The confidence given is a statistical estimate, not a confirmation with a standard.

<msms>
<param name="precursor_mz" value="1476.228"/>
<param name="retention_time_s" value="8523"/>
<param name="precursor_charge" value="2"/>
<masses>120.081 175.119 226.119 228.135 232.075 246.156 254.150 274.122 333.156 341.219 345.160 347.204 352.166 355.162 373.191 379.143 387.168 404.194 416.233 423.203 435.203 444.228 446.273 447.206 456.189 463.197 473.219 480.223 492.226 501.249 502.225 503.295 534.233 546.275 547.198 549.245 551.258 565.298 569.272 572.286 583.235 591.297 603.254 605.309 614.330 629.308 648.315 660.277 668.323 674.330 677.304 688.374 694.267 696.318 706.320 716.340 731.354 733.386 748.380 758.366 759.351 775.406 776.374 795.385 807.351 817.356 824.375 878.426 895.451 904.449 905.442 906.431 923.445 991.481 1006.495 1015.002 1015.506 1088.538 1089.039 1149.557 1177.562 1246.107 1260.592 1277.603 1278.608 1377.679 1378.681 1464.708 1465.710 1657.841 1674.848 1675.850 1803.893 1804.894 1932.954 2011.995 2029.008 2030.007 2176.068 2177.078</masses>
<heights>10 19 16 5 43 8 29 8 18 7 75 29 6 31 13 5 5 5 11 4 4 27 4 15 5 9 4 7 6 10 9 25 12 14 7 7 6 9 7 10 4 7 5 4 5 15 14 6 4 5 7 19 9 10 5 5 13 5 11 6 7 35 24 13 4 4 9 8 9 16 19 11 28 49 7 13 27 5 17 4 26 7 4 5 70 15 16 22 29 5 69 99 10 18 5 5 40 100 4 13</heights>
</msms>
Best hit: AC[+57.0215]LVQGFFPQEPLSVTWSESGQGVTAR
Estimated confidence: near certain, 99%
PTMs: carbamidomethylation on C2; Molecular formula: C131H199N35O41S; Explained intensity: 71%; Bond coverage: 22 of 26; From protein: Immunoglobulin heavy constant alpha 1 (IGHA1, P01876); Residues whose order the peaks leave open: A1-C2, P9-Q10, P12-L13, G21-Q22
Explained peaks:
m/z 175.119: y_1 +R
m/z 246.156: y_2 +A
m/z 347.204: y_3 +T
m/z 446.273: y_4 +V
m/z 503.295: y_5 +G
m/z 688.374: y_7 +GQ
m/z 775.406: y_8 +S
m/z 904.449: y_9 +E
m/z 991.481: y_10 +S
m/z 1177.562: y_11 +W
m/z 1278.608: y_12 +T
m/z 1377.679: y_13 +V
m/z 1464.708: y_14 +S
m/z 1674.848: y_16 +PL
m/z 1803.893: y_17 +E
m/z 2029.008: y_19 +PQ
m/z 1015.002: y_19^2
m/z 2176.068: y_20 +F
m/z 1088.538: y_20^2
m/z 232.075: b_2 +AC[+57.0215]
m/z 345.160: b_3 +L
m/z 444.228: b_4 +V
m/z 572.286: b_5 +Q
m/z 629.308: b_6 +G
m/z 776.374: b_7 +F
m/z 923.445: b_8 +F
m/z 1277.603: b_11 +PQE
m/z 614.330: y_6-17
m/z 1006.495: y_19-17^2
m/z 1246.107: y_23-17^2
m/z 758.366: b_7-18
m/z 759.351: b_7-17
m/z 905.442: b_8-18
m/z 416.233: a_4
m/z 748.380: a_7
m/z 895.451: a_8
m/z 226.119: int PQ
m/z 228.135: int VQ
m/z 274.122: int C[+57.0215]L
m/z 333.156: int QGF
m/z 341.219: int LVQ
m/z 352.166: int GFF
m/z 355.162: int PQE
m/z 373.191: int C[+57.0215]LV
m/z 480.223: int QGFF
m/z 501.249: int C[+57.0215]LVQ
m/z 565.298: int PQEPL
m/z 120.081: Imm-F
m/z 1015.506: y_19^2 M+1
m/z 1378.681: y_13 M+1
m/z 1465.710: y_14 M+1
m/z 1675.850: y_16 M+1
m/z 1804.894: y_17 M+1

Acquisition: Sample: Homo sapiens. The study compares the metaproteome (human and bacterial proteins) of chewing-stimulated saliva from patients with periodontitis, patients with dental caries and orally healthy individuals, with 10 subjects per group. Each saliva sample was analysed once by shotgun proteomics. Sample conditions: material: stimulated saliva; extract: LysC and trypsin digest; method: nano-LC C18 reversed phase, Q Exactive HF, top12 DDA HCD. Fragmentation was carried out by HCD.